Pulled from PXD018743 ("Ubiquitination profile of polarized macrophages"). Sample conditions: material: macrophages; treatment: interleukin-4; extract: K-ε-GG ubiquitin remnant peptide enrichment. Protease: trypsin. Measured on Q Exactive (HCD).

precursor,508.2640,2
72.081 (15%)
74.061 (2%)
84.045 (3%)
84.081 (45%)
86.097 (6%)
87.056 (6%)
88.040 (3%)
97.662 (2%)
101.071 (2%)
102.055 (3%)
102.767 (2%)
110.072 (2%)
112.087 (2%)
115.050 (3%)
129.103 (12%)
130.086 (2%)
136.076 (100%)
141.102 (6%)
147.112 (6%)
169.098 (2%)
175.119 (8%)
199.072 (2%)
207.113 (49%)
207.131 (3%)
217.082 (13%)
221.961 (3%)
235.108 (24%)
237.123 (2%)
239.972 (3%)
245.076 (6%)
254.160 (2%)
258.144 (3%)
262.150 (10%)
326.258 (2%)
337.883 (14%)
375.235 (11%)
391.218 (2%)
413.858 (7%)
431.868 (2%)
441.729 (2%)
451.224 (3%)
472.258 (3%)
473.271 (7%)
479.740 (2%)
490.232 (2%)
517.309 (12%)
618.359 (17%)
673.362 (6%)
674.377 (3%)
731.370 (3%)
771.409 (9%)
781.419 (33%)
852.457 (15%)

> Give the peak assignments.
y1 +K = 147.112, y3 +K[GG]Q = 517.309, y4 +T = 618.359, y5 +Y = 781.419, y5++ = 391.218, y6 +A = 852.457, b2 +YA = 235.108, y1-H2O = 129.103, y1-NH3 = 130.086, y2-NH3 = 258.144, a2 = 207.113, immonium T = 74.061, immonium Q-NH3 = 84.045, immonium K-NH3 = 84.081, immonium Q = 101.071, immonium Y = 136.076

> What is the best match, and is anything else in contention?
1) YAYTK[GG]QK (confident, 99%)

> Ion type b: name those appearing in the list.
b2.